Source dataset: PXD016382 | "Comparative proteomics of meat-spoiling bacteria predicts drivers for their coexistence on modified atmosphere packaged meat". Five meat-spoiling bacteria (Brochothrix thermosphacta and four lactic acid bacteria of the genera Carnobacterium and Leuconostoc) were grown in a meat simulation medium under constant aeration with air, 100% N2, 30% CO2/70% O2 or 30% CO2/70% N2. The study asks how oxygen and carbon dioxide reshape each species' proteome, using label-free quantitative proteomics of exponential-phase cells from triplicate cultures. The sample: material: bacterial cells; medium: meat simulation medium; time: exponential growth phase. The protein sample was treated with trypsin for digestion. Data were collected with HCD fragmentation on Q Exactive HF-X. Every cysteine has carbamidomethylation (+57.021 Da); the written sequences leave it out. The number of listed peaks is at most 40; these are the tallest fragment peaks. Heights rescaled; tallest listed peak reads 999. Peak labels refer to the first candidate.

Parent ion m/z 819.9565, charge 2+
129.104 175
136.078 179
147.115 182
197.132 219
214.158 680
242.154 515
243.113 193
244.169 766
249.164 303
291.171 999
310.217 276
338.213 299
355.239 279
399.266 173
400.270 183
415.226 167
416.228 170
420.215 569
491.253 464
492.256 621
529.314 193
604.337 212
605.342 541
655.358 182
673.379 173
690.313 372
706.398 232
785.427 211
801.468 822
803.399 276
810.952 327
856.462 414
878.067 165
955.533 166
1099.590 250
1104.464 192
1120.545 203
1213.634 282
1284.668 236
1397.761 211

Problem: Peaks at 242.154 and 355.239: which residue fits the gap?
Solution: Gap 113.085: leucine or isoleucine (L/I), residue mass 113.084.

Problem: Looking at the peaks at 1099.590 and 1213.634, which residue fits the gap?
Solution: Gap: 114.044 | Match: asparagine (N) | Residue mass: 114.043

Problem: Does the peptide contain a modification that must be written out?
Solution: No reportable modification.

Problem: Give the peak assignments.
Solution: y1 +K 147.115, y2 +P 244.169, y7 785.427, y8 +A 856.462, y9 +V 955.533, y11 +GS 1099.590, y12 +N 1213.634, y13 +A 1284.668, y14 +L 1397.761, b2 +QI 242.154, b3 +L 355.239, y1-H2O 129.104, b3-NH3 338.213, a2 214.158, prec-H2O 2+ 810.952, internal-VP 197.132, internal-ANG 243.113

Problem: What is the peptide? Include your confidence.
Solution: QILANGSVAADQQVPK - confident, 99%

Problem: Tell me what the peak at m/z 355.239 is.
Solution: The peak at m/z 355.239 is b3: the first 3 residues (QIL), charge 1+.

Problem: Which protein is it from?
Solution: Peptide ABC transporter substrate-binding protein (oppA, A0A1D2KMJ9, Brochothrix thermosphacta), residues 334 to 349.

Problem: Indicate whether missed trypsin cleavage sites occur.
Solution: Zero.

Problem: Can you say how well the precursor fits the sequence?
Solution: The m/z calculates to 819.9441, so the error is +15.1 ppm.